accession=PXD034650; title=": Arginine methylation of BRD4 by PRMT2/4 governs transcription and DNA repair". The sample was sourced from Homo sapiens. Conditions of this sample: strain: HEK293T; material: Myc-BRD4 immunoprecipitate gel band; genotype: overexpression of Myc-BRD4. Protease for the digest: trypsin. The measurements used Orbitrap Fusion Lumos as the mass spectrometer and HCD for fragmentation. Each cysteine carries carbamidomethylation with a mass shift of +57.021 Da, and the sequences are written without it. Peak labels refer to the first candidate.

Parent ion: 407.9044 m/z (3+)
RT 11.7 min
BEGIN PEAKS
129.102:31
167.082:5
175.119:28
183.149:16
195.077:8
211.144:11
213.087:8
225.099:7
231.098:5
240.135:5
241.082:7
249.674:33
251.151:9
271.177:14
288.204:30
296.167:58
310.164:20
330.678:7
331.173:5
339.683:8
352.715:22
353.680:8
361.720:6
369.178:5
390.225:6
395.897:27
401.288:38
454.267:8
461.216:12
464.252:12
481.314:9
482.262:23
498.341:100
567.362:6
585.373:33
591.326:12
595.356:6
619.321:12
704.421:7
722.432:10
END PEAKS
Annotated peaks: 175.12 [y1+]; 183.15 [internal-PI-CO]; 211.14 [internal-PI]; 225.10 [internal-HS]; 231.10 [a2+]; 241.08 [b2-H2O+]; 249.67 [y4++]; 251.15 [internal-IH]; 271.18 [y2-NH3+]; 288.20 [y2+]; 310.16 [b5-H2O++]; 352.72 [y6-H2O++]; 353.68 [b6-H2O++]; 361.72 [y6++]; 369.18 [b3-H2O+]; 401.29 [y3+]; 481.31 [y4-NH3+]; 482.26 [b4-H2O+]; 498.34 [y4+]; 567.36 [y5-H2O+]; 585.37 [y5+]; 619.32 [b5-H2O+]; 704.42 [y6-H2O+]; 722.43 [y6+]
Proposed peptide: EEKIHSPIIR
Probability correct: 99%
Other contenders: none close
Mods: none
Calculated monoisotopic mass: 1220.6877 Da
Mass error: +3.0 ppm
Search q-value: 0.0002
Source protein: Bromodomain-containing protein 4 (BRD4, O60885)
Location: 1112-1121
Observed mass: 1220.691 Da
Order not shown by the fragments: E1-I4